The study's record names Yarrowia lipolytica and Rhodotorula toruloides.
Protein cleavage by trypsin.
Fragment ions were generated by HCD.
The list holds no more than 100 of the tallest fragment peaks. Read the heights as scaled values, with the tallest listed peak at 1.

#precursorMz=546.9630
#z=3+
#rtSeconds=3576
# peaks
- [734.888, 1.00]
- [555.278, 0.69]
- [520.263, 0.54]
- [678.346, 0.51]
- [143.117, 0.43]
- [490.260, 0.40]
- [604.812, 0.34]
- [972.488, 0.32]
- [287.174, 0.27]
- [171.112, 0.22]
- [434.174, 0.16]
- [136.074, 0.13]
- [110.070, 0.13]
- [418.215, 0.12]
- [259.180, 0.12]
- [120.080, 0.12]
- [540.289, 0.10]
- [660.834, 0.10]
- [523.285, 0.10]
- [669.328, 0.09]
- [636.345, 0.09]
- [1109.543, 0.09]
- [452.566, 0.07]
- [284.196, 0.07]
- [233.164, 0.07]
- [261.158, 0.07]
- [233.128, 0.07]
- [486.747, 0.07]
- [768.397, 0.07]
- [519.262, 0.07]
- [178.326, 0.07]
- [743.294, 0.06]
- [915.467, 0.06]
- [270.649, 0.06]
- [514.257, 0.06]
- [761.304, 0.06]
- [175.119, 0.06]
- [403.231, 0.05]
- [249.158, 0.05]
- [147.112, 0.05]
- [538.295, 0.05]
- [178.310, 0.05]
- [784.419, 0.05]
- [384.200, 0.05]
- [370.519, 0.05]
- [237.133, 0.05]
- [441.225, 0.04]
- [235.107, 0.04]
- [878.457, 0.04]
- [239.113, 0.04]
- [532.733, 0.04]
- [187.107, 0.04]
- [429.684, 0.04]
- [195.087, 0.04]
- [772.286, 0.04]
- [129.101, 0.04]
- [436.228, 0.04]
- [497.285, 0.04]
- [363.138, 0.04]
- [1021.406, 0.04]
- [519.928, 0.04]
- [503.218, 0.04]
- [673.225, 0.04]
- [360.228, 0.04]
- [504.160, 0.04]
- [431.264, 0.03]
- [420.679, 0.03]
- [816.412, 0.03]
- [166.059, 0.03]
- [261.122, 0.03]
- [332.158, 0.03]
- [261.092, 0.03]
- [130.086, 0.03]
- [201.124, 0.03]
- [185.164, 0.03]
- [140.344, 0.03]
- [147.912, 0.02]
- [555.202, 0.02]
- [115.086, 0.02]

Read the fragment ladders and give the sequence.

From precursor m/z 546.9630 and charge 3+, the neutral mass comes to 1637.867 Da.

y series, read from the C-terminus, beginning at water plus a proton (19.018):
y1 175.119: +156.101 = R
y3 403.231: +228.112 = a gap that may be D + L/I, or E + V, or M + P (this step gives no order)
y4 540.289: +137.058 = H
y5 669.328: +129.039 = E
y6 768.397: +99.069 = V
y7 915.467: +147.070 = F
y8 972.488: +57.021 = G
y9 1109.543: +137.055 = H
Remaining mass between the last y ion and MH+: 529.33 = a gap, left open

Series: b; read from: N-terminus; start: a proton (1.007):
b2 171.112: +170.105 = a gap that may be A + V, or G + L/I (this step gives no order)
b3 284.196: +113.084 = L/I
b4 431.264: +147.068 = F

Joining the ladders at b 431.264 and y 1109.543: 99.07 = V

Putting the steps together: <gap 170.105>LFVHGFVEH<gap 228.112>R. This is not a full sequence. I and L are not distinguished.

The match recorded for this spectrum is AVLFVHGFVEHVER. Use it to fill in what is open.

- AV: calculated 170.106, observed 170.105
- VE: calculated 228.111, observed 228.112
Its calculated mass is 1637.868 Da, and the precursor gives 1637.867.

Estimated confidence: high, 99%
Fragment matches:
m/z 110.070: immonium H
m/z 120.080: immonium F
m/z 143.117: a2
m/z 171.112: b2
m/z 175.119: y1
m/z 195.087: int HG
m/z 233.164: int LF-CO
m/z 237.133: int VH
m/z 261.158: int LF
m/z 270.649: y4++
m/z 284.196: b3
m/z 360.228: int VLF
m/z 384.200: int FVH
m/z 403.231: y3
m/z 431.264: b4
m/z 441.225: int FVHG
m/z 452.566: y11+++
m/z 486.747: y8++
m/z 490.260: y12+++
m/z 497.285: int LFVH
m/z 523.285: y13+++
m/z 540.289: y4
m/z 555.278: y9++
m/z 604.812: y10++
m/z 669.328: y5
m/z 678.346: y11++
m/z 734.888: y12++
m/z 768.397: y6
m/z 784.419: y13++
m/z 915.467: y7
m/z 972.488: y8
m/z 1109.543: y9